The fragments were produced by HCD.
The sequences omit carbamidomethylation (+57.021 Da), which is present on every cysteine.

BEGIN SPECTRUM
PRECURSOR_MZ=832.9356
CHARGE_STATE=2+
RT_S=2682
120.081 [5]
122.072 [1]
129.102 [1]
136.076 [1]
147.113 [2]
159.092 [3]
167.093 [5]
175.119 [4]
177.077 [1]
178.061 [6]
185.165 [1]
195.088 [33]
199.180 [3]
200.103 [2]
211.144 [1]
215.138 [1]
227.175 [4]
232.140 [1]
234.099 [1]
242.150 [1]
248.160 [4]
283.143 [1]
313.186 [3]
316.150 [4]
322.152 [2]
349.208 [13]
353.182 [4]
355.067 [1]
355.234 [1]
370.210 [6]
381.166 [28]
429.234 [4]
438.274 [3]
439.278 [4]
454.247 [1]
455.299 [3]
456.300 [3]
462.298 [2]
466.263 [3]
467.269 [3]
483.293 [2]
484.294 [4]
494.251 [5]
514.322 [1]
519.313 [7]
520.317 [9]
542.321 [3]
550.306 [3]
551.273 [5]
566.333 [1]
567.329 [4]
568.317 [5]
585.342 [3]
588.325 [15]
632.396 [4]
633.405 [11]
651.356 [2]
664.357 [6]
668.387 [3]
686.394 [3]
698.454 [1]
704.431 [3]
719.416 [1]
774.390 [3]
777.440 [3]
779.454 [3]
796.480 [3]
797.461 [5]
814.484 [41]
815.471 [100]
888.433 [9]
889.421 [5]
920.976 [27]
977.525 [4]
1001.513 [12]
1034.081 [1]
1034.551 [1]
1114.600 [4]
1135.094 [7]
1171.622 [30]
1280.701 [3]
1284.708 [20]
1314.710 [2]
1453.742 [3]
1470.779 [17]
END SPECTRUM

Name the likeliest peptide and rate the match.
GHWLGLLNADGWIGR
ID confidence: very high
Alternatives: none in contention

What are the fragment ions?
159.092 [imm(W)] | 167.093 [a2] | 175.119 [y1] | 177.077 [b2-H2O] | 195.088 [b2] | 232.140 [y2] | 381.166 [b3] | 494.251 [b4] | 551.273 [b5] | 588.325 [y5] | 664.357 [b6] | 774.390 [y7] | 777.440 [b7] | 888.433 [y8] | 1001.513 [y9] | 1114.600 [y10] | 1171.622 [y11] | 1284.708 [y12] | 1470.779 [y13]

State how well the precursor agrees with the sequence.
The calculated m/z equals 832.9364; accordingly, the error equals -1.0 ppm.

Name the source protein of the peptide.
Mannosyl-oligosaccharide glucosidase (MOGS, Q13724), residues 472 to 486.